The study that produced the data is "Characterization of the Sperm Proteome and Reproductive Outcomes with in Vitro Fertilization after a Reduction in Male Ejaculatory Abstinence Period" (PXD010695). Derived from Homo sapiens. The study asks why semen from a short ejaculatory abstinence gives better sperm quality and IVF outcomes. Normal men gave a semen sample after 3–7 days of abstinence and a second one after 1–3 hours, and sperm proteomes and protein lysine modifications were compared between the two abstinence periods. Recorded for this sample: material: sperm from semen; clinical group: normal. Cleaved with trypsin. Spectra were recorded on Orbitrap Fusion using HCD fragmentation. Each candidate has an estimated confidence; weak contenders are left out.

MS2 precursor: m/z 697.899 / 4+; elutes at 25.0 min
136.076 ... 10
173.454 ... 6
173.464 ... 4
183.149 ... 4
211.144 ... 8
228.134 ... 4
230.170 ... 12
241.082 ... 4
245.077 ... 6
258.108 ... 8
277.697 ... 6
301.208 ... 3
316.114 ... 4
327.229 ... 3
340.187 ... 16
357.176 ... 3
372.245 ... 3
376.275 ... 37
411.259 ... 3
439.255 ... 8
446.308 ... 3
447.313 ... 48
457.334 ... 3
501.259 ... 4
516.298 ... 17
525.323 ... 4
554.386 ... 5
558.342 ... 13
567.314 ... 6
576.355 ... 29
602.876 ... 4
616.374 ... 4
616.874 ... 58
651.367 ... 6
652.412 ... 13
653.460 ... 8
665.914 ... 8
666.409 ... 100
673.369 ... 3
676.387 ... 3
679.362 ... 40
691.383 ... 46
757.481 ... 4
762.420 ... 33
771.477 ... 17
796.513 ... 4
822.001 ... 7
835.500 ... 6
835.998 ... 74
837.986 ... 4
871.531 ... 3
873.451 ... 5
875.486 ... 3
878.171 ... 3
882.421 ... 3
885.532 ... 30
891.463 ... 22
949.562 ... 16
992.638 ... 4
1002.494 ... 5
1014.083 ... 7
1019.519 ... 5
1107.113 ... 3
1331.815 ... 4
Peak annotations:
376.275,y1 +K[+229.1629]
447.313,y2 +A
576.355,y3 +E
691.383,y4 +D
762.420,y5 +A
891.463,y6 +E
1019.519,y7 +Q
301.208,b1 +[+229.1629]-A
372.245,b2 +A
516.298,b4 +SG
679.362,b5 +Y
875.486,b7 +PV
616.874,b8^2 +K[+229.1629]
1331.815,b9 +V
666.409,b9^2
771.477,b11^2 +PL
835.998,b12^2 +E
885.532,b13^2 +V
949.562,b14^2 +Q
1014.083,b15^2 +E
1107.113,b17^2 +AD
558.342,y3-H2O
673.369,y4-H2O
873.451,y6-H2O
1002.494,y7-NH3
501.259,y7-H2O^2
651.367,a5
183.149,int. PL-CO
211.144,int. PL
228.134,int. VQ
245.077,int. DE
258.108,int. QE
316.114,int. EAD
340.187,int. PLE
357.176,int. EVQ
439.255,int. VPLE
457.334,int. VK[+229.1629]
554.386,int. PVK[+229.1629]
567.314,int. PLEVQ
136.076,imm(Y)
230.170,intact tag
What it could be:
1. [+229.1629]-AASGYPVK[+229.1629]VPLEVQEADEAK[+229.1629] [high]
Molecular formula: C117[13C]12H209N26[15N]3O38; Monoisotopic mass: 2787.5627 Da; Share of listed intensity explained: 87%; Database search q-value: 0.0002; Source protein: Valine--tRNA ligase (VARS1, P26640); Protein positions: 1223-1242; Measured neutral mass: 2787.567 Da